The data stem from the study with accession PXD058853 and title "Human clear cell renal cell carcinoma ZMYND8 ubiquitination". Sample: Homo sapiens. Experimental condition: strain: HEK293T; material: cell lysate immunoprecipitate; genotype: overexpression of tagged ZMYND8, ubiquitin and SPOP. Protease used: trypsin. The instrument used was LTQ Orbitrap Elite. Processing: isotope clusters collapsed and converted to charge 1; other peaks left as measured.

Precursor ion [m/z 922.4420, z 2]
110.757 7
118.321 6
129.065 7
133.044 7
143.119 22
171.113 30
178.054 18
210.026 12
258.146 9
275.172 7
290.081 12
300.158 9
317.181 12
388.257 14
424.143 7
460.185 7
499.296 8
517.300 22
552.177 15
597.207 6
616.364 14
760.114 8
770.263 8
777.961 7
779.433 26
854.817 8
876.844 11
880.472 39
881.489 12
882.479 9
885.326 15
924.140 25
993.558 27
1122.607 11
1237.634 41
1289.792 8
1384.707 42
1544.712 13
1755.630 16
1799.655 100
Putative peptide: VAEC(+57.02)FDEITYVELQK, 0.99
PTMs: carbamidomethylation on C4
Formula: C82H126N18O28S
Calculated monoisotopic mass: 1842.8710 Da
Precursor error: -0.8 ppm
Bond coverage: 12 of 14
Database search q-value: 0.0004
Protein: Heterogeneous nuclear ribonucleoprotein U (HNRNPU, Q00839)
Protein positions: 645-659
Observed mass: 1842.869 Da
Stretches of unproven order: V1-A2, Q14-K15
Peak identities: immonium C(cam) (133.044), a2 (143.119), b2 (171.113), y2-NH3 (258.146), y2 (275.172), int. EC(+57.02) (290.081), b3 (300.158), y3 (388.257), b4 (460.185), y4-H2O (499.296), y4 (517.300), int. EC(+57.02)FD (552.177), y5 (616.364), y6 (779.433), y7 (880.472), y8 (993.558), y9 (1122.607), y10 (1237.634), y11 (1384.707), y12 (1544.712)